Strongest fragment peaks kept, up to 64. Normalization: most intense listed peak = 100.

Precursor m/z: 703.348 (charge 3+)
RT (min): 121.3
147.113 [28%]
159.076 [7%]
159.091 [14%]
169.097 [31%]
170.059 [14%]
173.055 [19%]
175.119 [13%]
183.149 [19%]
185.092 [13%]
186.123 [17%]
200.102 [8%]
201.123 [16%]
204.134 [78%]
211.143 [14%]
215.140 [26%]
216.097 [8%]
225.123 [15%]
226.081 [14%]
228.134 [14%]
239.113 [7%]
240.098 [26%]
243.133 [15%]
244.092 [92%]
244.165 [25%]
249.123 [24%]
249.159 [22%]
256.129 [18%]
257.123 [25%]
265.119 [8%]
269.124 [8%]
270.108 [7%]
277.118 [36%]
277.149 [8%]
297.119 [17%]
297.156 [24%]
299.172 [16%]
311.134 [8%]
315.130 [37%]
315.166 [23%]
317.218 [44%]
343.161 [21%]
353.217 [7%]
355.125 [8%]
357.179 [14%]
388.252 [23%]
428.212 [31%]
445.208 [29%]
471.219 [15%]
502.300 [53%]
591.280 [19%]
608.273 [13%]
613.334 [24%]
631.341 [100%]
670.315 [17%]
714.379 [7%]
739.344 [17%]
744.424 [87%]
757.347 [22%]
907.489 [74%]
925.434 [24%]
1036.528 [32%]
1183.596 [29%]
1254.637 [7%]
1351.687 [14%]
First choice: GDAVQQASPAFEYLENALGK (almost certain)
Mods: none; Calculated monoisotopic mass: 2107.0222 Da; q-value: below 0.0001
Assignments: 147.11 y1, 204.13 y2, 317.22 y3, 388.25 y4, 502.30 y5, 631.34 y6, 744.42 y7, 907.49 y8, 1036.53 y9, 1183.60 y10, 1254.64 y11, 1351.69 y12, 173.06 b2, 244.09 b3, 343.16 b4, 471.22 b5, 670.32 b7, 757.35 b8, 925.43 b10, 186.12 y2-H2O, 613.33 y6-H2O, 226.08 b3-H2O, 216.10 a3, 315.17 a4, 159.08 int(AS), 169.10 int(PA), 185.09 int(SP), 200.10 int(QA), 215.14 int(LE-CO), 225.12 int(LE-H2O), 228.13 int(VQ), 243.13 int(LE), 249.12 int(FE-CO), 256.13 int(ASP), 257.12 int(QQ), 277.12 int(FE), 297.12 int(ENA-H2O), 299.17 int(AVQ), 315.13 int(ENA), 357.18 int(LEN), 428.21 int(LENA), 445.21 int(PAFE), 608.27 int(PAFEY)

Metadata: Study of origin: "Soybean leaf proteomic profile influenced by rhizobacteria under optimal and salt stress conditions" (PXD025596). Source organism: Glycine max. Sample conditions: material: leaf; setting: growth chamber, vermiculite; time: 28 days after planting. Digestion: trypsin. Acquired on Q Exactive HF.